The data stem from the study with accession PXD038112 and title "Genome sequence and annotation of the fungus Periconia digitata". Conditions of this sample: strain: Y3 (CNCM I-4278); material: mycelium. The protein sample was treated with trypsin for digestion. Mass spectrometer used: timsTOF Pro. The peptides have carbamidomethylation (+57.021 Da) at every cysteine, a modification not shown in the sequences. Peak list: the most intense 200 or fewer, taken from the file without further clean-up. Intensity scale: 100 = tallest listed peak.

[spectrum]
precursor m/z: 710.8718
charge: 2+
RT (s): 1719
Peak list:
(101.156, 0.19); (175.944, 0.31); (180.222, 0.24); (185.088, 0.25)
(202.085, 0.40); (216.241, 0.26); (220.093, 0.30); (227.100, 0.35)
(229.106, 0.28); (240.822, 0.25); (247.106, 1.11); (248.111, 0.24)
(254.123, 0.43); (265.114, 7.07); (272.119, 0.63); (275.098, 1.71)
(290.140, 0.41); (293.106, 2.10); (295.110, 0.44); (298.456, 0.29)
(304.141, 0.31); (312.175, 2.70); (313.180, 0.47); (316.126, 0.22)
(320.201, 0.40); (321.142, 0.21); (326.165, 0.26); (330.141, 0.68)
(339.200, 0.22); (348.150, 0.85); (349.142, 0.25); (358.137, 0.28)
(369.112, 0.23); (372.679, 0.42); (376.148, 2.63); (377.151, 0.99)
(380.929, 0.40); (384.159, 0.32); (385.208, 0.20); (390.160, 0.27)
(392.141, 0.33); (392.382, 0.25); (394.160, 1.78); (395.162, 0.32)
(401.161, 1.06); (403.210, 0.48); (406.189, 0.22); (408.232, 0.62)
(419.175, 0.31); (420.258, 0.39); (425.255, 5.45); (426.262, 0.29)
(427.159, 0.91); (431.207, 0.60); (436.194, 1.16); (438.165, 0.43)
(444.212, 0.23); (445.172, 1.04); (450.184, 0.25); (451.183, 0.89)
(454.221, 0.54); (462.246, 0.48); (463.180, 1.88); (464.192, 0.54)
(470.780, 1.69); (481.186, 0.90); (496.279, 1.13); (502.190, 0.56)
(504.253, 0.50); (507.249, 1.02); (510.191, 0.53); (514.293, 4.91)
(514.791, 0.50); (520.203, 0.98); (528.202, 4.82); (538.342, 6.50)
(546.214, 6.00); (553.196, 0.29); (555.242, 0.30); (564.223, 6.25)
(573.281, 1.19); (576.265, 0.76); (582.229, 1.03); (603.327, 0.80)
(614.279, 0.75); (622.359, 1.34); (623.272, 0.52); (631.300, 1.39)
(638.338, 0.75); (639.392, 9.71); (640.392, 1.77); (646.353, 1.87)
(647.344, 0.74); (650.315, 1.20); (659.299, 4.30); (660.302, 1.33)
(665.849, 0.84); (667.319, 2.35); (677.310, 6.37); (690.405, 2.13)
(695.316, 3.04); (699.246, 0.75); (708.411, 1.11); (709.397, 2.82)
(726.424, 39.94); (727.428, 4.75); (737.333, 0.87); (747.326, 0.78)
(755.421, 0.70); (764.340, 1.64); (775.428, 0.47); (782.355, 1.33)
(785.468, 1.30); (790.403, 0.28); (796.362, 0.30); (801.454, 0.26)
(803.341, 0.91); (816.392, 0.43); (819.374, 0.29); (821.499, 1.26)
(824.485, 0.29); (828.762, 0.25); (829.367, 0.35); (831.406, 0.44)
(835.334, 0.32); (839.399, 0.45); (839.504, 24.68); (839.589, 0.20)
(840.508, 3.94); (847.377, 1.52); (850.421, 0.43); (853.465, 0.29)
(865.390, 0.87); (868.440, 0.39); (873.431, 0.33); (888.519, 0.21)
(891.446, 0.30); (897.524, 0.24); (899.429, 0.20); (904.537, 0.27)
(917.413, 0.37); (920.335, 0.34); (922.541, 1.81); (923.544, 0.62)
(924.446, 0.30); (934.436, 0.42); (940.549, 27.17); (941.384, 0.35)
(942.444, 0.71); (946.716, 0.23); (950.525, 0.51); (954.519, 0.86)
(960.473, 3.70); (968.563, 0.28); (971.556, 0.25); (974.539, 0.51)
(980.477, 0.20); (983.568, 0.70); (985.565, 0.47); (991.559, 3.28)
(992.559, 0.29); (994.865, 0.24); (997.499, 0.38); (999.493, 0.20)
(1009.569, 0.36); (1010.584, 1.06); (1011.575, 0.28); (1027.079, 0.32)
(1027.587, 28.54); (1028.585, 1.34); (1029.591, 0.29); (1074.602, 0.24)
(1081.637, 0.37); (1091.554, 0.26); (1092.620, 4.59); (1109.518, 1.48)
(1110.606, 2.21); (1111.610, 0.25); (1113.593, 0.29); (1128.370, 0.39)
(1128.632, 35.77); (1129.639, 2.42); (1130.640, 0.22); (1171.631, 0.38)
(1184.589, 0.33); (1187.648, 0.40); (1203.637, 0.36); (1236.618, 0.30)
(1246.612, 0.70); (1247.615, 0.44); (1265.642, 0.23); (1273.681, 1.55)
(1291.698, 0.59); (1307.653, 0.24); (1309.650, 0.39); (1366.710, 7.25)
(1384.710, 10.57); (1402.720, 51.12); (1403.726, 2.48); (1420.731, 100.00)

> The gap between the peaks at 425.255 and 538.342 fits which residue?
A residue mass of 113.084, that of leucine or isoleucine (L/I), matches the observed gap of 113.087.

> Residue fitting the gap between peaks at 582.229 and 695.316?
Here the gap is 113.087, a match for leucine or isoleucine (L/I) with its residue mass of 113.084.

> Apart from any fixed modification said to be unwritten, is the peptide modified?
No modification to report.

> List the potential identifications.
EYTSTLSTLLHR [confident, 99%]

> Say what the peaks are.
265.114  a2
275.098  b2-H2O
293.106  b2
312.175  y2
313.180  y2+i
376.148  b3-H2O
377.151  b3-H2O+i
394.160  b3
395.162  b3+i
408.232  y3-NH3
420.258  y7²⁺
425.255  y3
426.262  y3+i
463.180  b4-H2O
470.780  y8²⁺
481.186  b4
514.293  y9²⁺
514.791  y9²⁺+i
538.342  y4
564.223  b5-H2O
582.229  b5
622.359  y5-NH3
639.392  y5
640.392  y5+i
646.353  y11²⁺
677.310  b6-H2O
695.316  b6
708.411  y6-H2O
726.424  y6
727.428  y6+i
764.340  b7-H2O
782.355  b7
821.499  y7-H2O
839.504  y7
840.508  y7+i
865.390  b8-H2O
922.541  y8-H2O
923.544  y8-H2O+i
940.549  y8
1009.569  y9-H2O
1027.587  y9
1028.585  y9+i
1029.591  y9+2i
1091.554  b10-H2O
1110.606  y10-H2O
1111.610  y10-H2O+i
1128.632  y10
1129.639  y10+i
1130.640  y10+2i
1246.612  b11
1247.615  b11+i
1273.681  y11-H2O
1291.698  y11
1420.731  precursor

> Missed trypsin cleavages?
Zero.